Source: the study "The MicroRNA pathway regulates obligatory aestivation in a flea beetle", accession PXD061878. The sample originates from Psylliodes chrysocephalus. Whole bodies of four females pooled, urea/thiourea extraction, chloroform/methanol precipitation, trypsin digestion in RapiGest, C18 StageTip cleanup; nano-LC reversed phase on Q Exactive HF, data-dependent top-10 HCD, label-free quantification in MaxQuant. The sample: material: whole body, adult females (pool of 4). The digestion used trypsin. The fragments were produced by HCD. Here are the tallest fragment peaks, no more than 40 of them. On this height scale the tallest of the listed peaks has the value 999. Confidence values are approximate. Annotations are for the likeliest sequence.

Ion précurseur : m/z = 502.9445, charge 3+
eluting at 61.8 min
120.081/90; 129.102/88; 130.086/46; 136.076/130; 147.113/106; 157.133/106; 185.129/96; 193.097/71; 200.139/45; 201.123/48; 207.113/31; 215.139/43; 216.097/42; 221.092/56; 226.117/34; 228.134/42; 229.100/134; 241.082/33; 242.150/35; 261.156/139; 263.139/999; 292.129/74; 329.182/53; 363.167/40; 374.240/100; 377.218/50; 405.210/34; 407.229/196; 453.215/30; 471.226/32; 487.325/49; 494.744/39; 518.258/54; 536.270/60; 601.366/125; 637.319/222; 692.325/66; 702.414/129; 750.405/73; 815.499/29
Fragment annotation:
147.113 y1 +K
261.156 y2 +N
374.240 y3 +L
487.325 y4 +L
601.366 y5 +N
702.414 y6 +T
815.499 y7 +L
185.129 b2 +LA
242.150 b3 +G
405.210 b4 +Y
692.325 b7 +ATD
129.102 y1-H2O
130.086 y1-NH3
157.133 a2
377.218 a4
292.129 internal-AGY
329.182 internal-LTN
363.167 internal-AGYA
136.076 imm. Y
Best candidate: LAGYATDLTNLLNK (prob. 99%)
Formula: C67H111N17O22 | Calculated monoisotopic mass: 1505.8090 Da | Precursor mass error: +1.8 ppm | Intensity explained: 39% | Bond coverage: 10 of 13 | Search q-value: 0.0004 | Taxon: Psylliodes chrysocephalus | Neutral mass: 1505.812 Da